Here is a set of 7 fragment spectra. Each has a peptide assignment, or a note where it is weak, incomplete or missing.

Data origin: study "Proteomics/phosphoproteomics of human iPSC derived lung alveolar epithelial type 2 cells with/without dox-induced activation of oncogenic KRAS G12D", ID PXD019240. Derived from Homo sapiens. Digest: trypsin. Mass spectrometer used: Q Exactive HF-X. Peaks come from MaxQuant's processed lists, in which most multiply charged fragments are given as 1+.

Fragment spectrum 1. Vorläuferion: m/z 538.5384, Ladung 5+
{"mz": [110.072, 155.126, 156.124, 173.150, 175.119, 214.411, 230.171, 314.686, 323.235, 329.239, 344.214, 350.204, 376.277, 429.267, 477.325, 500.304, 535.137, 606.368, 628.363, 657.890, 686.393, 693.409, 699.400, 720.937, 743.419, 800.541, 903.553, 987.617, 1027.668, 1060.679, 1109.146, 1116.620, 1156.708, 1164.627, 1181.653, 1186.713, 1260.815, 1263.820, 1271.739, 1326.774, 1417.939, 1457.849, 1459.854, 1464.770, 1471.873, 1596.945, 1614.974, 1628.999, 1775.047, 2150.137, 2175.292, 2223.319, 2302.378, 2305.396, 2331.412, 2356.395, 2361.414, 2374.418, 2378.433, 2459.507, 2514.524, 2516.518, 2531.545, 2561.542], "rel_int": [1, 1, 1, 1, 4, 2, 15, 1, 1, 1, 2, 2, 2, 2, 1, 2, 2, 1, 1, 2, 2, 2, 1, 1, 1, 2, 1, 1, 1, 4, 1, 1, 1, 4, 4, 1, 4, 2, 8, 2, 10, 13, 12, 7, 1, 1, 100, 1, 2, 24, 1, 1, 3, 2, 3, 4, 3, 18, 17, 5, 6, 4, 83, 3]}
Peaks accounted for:
y1+ 376.277
y2+ 477.325
y3+ 606.368
y5+ 1060.679
y6+ 1417.939
b1+ 344.214
b3+ 800.541
b5+ 1027.668
b6+ 1156.708
b7+ 1271.739
b8+ 1628.999
p-NH3^5 535.137
cleaved tag 230.171
Ranking:
* (+229.16)-NVK(+229.16)LNEDK(+229.16)PK(+229.16)ETK(+229.16), highly likely

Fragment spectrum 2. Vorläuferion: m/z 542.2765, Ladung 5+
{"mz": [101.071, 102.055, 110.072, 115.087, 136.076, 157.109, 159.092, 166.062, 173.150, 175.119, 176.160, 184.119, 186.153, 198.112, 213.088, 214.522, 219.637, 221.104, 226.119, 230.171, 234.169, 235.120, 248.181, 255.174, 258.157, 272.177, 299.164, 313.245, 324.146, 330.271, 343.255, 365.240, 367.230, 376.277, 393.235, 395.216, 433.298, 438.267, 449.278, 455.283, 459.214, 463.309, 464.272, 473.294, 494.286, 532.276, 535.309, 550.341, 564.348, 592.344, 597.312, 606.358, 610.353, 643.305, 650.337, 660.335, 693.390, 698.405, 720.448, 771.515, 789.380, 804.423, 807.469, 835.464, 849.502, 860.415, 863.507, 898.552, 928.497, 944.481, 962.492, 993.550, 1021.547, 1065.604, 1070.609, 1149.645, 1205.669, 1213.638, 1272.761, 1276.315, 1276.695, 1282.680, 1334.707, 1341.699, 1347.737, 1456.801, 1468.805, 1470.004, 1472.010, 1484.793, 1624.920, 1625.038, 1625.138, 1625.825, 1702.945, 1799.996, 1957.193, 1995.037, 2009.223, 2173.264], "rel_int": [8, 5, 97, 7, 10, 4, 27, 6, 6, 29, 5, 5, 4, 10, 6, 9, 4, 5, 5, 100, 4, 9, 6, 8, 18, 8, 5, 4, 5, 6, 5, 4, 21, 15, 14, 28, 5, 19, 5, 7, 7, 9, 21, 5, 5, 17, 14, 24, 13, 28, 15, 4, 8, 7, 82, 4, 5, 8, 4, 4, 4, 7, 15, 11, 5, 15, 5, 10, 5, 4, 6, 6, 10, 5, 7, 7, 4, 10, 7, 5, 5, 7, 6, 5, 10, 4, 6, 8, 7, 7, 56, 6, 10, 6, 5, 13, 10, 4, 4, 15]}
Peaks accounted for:
y1+ 175.119
y3+ 459.214
b1+ 393.235
b2+ 464.272
b3+ 535.309
b4+ 650.337
b8+ 1347.737
b9+ 1484.793
y1-H2O+ 157.109
y2-CH4SO+ 258.157
y3-CH4SO+ 395.216
y4-CH4SO+ 532.276
y5-CH4SO+ 660.335
y6-CH4SO+ 789.380
y7-CH4SO+ 860.415
a1+ 365.240
a9+ 1456.801
int(DK(+229.16)H) 610.353
int(PQDK(+229.16)) 698.405
int(PQDK(+229.16)H) 835.464
int(PQDK(+229.16)HW) 1021.547
imm. Q 101.071
imm. E 102.055
imm. H 110.072
imm. Y 136.076
imm. W 159.092
cleaved tag 230.171
Ranking:
* (+229.16)-YAADPQDK(+229.16)HWLAEQHHM(+15.99)R, highly likely

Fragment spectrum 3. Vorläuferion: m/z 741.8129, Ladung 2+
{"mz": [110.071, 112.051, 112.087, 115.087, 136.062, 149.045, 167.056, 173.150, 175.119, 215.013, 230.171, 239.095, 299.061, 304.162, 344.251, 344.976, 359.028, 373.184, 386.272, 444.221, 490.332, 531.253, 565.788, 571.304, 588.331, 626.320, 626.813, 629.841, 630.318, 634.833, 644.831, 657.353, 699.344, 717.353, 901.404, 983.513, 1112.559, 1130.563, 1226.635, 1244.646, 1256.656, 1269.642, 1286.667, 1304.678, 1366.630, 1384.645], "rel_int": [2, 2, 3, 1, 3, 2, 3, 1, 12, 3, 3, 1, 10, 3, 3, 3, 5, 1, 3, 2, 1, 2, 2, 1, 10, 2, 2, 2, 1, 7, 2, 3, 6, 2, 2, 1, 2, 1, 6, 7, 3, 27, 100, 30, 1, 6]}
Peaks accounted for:
y1+ 175.119
y2+ 304.162
b1+ 386.272
b3+ 588.331
y3-H3PO4+ 373.184
y4-H3PO4+ 444.221
y5-H3PO4+ 531.253
y6-H3PO4+ 630.318
b3-NH3+ 571.304
b4-H3PO4+ 657.353
imm. R-NH3 112.087
cleaved tag 230.171
Ranking:
* (+229.16)-RSDS(+79.97)VSAS(+79.97)ER, more likely than not
* (+229.16)-RS(+79.97)DSVSAS(+79.97)ER, less likely
The doubt is over which residue is modified.

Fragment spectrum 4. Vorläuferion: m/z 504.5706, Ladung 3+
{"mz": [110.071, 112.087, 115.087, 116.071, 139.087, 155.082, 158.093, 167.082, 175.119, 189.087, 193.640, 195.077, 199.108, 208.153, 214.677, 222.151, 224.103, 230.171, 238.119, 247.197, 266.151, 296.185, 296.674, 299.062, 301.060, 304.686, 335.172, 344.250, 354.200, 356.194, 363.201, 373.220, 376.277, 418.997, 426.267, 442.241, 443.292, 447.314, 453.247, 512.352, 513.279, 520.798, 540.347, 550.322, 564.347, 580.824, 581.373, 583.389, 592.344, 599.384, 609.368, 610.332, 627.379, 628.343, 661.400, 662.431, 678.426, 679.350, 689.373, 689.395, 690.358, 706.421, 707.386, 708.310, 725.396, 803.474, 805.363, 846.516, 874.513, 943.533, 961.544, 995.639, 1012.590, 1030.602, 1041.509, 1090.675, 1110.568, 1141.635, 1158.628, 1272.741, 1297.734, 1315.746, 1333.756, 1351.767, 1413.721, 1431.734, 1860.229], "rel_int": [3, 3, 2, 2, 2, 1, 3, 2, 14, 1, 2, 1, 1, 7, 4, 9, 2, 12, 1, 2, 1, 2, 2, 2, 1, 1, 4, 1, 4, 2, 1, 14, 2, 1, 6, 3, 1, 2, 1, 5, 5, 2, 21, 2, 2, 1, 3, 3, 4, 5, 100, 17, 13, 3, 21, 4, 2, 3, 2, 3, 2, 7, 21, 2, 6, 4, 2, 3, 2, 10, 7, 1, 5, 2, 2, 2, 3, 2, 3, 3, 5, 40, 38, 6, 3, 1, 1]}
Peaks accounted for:
y1+ 175.119
y3+ 373.220
y6+ 708.310
y7+ 805.363
b1++ 193.640
b2+ 443.292
b2++ 222.151
b3+ 540.347
y1-NH3+ 158.093
y3-NH3+ 356.194
y4-H3PO4+ 442.241
y5-H3PO4+ 513.279
y6-H3PO4+ 610.332
y7-H3PO4+ 707.386
y7-H3PO4++ 354.200
b2-NH3+ 426.267
b4-H3PO4+ 609.368
b5-H3PO4+ 706.421
b6-H3PO4+ 803.474
b7-H3PO4+ 874.513
b8-H3PO4+ 1041.509
a3+ 512.352
int(GP) 155.082
int(PT) 199.108
int(PPA) 266.151
imm. R-NH3 112.087
cleaved tag 230.171
Ranking:
* (+229.16)-RGPS(+79.97)PPAS(+79.97)PTR, almost certain

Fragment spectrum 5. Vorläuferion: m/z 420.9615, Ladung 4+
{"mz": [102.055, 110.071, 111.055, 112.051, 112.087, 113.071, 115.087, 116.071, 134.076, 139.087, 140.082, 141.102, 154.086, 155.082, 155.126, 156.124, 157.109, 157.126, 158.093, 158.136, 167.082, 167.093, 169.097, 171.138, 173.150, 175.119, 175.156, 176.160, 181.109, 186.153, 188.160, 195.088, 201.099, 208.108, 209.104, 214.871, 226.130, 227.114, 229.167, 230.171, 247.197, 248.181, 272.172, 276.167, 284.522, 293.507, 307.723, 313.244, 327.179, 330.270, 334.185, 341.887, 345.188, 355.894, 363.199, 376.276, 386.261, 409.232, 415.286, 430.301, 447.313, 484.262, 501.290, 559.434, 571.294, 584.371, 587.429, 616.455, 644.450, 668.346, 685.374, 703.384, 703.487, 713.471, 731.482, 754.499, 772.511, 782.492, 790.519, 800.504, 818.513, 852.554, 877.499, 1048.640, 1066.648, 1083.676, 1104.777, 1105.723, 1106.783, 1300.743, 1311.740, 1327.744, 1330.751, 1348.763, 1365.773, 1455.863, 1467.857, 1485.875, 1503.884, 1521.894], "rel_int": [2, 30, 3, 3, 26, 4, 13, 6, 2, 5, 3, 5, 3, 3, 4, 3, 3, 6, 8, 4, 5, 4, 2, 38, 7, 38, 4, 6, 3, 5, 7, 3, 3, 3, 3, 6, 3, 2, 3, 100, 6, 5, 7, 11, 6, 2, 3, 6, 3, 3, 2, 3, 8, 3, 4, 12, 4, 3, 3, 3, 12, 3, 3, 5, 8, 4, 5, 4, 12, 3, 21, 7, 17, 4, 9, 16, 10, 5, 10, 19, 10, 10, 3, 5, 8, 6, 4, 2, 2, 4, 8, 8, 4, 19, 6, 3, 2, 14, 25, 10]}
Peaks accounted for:
y1+ 175.119
y2+ 276.167
b1+ 587.429
b2+ 644.450
b3+ 731.482
y1-H2O+ 157.109
y1-NH3+ 158.093
y3-H3PO4+ 345.188
y4-H3PO4+ 501.290
y6-H3PO4+ 685.374
b3-H2O+ 713.471
b4-H3PO4+ 800.504
a1+ 559.434
a2+ 616.455
a3+ 703.487
imm. R-NH3 112.087
cleaved tag 230.171
Ranking:
* (+229.16)-K(+229.16)GSS(+79.97)PSRS(+79.97)TR, about even
* (+229.16)-K(+229.16)GSS(+79.97)PS(+79.97)RSTR, less likely
* (+229.16)-K(+229.16)GSSPS(+79.97)RS(+79.97)TR, less likely
The doubt is over which residue is modified.

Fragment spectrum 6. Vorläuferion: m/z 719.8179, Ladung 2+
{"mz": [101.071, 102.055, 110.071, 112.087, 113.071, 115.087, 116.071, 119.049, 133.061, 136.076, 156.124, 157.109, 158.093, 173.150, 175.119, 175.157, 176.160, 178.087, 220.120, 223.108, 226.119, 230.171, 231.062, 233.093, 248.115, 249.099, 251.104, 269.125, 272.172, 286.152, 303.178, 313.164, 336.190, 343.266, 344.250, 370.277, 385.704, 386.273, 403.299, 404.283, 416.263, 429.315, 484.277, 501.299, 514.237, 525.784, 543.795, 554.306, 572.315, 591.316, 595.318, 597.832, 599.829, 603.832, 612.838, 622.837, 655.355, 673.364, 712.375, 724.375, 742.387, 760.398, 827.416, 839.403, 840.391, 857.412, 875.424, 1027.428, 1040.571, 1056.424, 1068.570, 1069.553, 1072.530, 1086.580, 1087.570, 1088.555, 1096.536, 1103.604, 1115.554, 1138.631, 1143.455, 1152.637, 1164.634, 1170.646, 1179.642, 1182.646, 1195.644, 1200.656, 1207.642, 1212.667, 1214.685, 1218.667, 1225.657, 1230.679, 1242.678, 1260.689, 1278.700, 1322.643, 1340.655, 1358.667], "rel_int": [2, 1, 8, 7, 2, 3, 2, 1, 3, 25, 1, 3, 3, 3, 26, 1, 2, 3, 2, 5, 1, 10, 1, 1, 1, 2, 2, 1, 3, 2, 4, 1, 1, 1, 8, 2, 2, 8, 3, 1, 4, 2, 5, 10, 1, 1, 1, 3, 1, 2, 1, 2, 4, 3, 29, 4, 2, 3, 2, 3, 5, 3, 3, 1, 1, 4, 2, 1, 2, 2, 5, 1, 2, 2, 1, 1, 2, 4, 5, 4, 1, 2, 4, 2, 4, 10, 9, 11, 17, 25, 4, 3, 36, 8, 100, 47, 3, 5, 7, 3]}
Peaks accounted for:
y1+ 175.119
y2+ 303.178
y3+ 416.263
b1+ 386.273
b2+ 501.299
y1-H2O+ 157.109
y1-NH3+ 158.093
y2-NH3+ 286.152
y5-H3PO4+ 572.315
y6-H3PO4+ 673.364
b2-NH3+ 484.277
b4-H3PO4++ 336.190
imm. Q 101.071
imm. R-NH3 112.087
cleaved tag 230.171
Ranking:
* (+229.16)-RDS(+79.97)TSS(+79.97)LQR, about even
* (+229.16)-RDS(+79.97)TS(+79.97)SLQR, less likely
The doubt is over which residue is modified.

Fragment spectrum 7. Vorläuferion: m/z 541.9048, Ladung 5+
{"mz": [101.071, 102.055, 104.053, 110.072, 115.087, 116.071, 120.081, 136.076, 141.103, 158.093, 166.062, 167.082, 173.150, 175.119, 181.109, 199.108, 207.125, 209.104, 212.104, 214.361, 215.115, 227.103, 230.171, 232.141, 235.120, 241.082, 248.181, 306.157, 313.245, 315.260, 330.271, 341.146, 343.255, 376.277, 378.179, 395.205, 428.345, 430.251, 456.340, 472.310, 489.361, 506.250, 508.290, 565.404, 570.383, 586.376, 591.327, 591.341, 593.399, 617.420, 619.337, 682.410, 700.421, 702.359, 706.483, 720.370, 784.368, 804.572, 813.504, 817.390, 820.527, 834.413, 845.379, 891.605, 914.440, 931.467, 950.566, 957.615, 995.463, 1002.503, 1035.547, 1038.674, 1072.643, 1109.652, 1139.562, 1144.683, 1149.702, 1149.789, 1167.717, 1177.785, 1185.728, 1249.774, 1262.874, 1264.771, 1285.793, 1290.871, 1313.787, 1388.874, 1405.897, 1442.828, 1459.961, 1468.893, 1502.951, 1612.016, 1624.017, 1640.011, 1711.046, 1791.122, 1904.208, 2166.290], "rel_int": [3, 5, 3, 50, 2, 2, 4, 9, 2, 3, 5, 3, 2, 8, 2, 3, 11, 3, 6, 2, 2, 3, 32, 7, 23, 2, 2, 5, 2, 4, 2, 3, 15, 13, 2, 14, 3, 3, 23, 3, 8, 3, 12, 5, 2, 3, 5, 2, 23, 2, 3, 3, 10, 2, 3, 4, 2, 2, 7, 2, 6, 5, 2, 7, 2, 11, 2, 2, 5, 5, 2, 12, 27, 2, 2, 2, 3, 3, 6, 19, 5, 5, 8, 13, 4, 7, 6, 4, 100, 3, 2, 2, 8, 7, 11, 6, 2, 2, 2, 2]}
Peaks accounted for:
y1+ 175.119
y2+ 232.141
y3+ 395.205
y4+ 508.290
y6+ 784.368
y8+ 995.463
b1+ 343.255
b2+ 456.340
b3+ 593.399
b4+ 706.483
b5+ 820.527
b6+ 1177.785
b7+ 1290.871
b8+ 1405.897
b9+ 1502.951
b10+ 1640.011
b11+ 1711.046
y1-NH3+ 158.093
y2-NH3+ 215.115
y3-NH3+ 378.179
y5-CH4SO+ 591.327
y6-CH4SO+ 720.370
y7-CH4SO+ 834.413
y8-CH4SO+ 931.467
y9-CH4SO+ 1002.503
y10-CH4SO+ 1139.562
b8-NH3+ 1388.874
a1+ 315.260
a2+ 428.345
a3+ 565.404
a6+ 1149.789
a7+ 1262.874
a10+ 1612.016
int(HA-CO) 181.109
int(PH-CO) 207.125
int(HA) 209.104
int(PN) 212.104
int(PH) 235.120
int(PHA) 306.157
int(PNE) 341.146
int(NK(+229.16)) 472.310
int(K(+229.16)ID) 586.376
int(NK(+229.16)ID) 700.421
imm. E 102.055
imm. M 104.053
imm. H 110.072
imm. Y 136.076
cleaved tag 230.171
Ranking:
* (+229.16)-LIHLNK(+229.16)IDPHAPNEM(+15.99)LYGR, almost certain